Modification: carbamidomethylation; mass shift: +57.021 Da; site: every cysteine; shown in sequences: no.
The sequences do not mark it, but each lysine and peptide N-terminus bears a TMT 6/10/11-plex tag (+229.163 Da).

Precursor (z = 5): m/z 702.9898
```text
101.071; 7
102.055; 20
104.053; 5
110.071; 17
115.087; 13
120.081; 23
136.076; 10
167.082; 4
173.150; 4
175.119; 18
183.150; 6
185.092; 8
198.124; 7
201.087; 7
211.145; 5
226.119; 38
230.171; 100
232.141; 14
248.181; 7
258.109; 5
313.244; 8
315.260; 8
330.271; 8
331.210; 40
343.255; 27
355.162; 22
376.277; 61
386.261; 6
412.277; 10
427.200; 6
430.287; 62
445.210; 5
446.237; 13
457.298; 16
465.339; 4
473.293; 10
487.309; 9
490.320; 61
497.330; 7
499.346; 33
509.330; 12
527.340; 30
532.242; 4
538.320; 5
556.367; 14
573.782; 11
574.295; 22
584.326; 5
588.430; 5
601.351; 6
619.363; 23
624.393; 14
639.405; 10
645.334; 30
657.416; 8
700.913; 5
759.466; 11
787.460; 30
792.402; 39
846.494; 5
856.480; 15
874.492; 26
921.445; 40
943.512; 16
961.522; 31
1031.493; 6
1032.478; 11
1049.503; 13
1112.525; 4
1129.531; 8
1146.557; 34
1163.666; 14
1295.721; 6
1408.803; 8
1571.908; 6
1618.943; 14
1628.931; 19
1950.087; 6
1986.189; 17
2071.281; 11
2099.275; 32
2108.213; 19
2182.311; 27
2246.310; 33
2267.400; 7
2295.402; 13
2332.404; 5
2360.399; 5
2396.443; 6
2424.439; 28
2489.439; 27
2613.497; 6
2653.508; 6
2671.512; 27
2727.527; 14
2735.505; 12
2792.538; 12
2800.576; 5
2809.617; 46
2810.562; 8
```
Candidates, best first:
- LNVTEQEKIDKLMIEM[Oxidation]DGTENK (weak, 55%)
- LNVTEQEKIDKLM[Oxidation]IEMDGTENK (weak, 40%)
These differ only in where the modification sits.
Protein match: Alpha-enolase (ENO1, P06733) | Precursor neutral mass: 3509.913 Da
Fragment matches (top candidate): 101.07 imm(Q); 102.06 imm(E); 104.05 imm(M); 230.17 intact tag; 315.26 a1; 343.26 b1; 376.28 y1; 457.30 b2; 473.29 y2-NH3; 490.32 y2; 556.37 b3; 601.35 y3-H2O; 619.36 y3; 639.41 b4-H2O; 657.42 b4; 700.91 b8++; 1628.93 b10; 1986.19 b11; 2071.28 a12; 2099.28 b12; 2727.53 b18-CH4SO

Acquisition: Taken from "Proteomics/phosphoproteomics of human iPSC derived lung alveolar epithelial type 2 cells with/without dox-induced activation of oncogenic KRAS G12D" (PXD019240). The biological material was derived from Homo sapiens. The proteins were cleaved with trypsin. Measurements were performed with Q Exactive HF-X as the instrument. These are deconvoluted peaks, so an ion of higher charge, the precursor included, can appear at its 1+ m/z.